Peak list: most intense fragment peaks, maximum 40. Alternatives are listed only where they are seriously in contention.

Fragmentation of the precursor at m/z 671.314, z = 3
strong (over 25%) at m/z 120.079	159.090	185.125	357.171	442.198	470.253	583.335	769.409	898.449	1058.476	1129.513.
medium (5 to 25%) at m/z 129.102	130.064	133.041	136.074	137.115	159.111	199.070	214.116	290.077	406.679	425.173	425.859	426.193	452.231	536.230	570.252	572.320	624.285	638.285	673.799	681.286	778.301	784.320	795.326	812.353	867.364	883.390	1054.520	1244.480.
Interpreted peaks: 185.125 y1 +R(+10.01), 357.171 y3 +GD, 470.253 y4 +L, 583.335 y5 +L, 769.409 y6 +W, 898.449 y7 +E, 1058.476 y8 +C(+57.02), 1129.513 y9 +A, 638.285 y16+++, 214.116 b2 +VN, 442.198 b4 +NN, 570.252 b5 +Q, 812.353 b7 +QN, 883.390 b8 +A, 425.173 b4-NH3, 681.286 b6-NH3, 795.326 b7-NH3, 290.077 C(+57.02)E internal, 133.041 Imm-C(cam), 159.090 Imm-W
Best match: VNNNQQNAAC(+57.02)EWLLGDR(+10.01)
Confidence in the match: almost certain
PTMs: carbamidomethylation on C10 and a heavy SILAC label on R17 | Elemental formula: C76[13C]6H128N24[15N]4O29S | Calculated monoisotopic mass: 2010.9205 Da | Explained intensity: 74% | Cleavages seen: 13 of 16 | Source protein: Ubiquitin-associated domain-containing protein 1 (UBAC1, Q9BSL1) | Species: Homo sapiens | Residues the ladder does not order: Q6-N7, G15-D16

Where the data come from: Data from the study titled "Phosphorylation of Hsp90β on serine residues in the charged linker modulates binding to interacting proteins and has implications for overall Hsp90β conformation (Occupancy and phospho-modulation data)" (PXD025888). Organism: Homo sapiens. The peptides were measured on Orbitrap Fusion.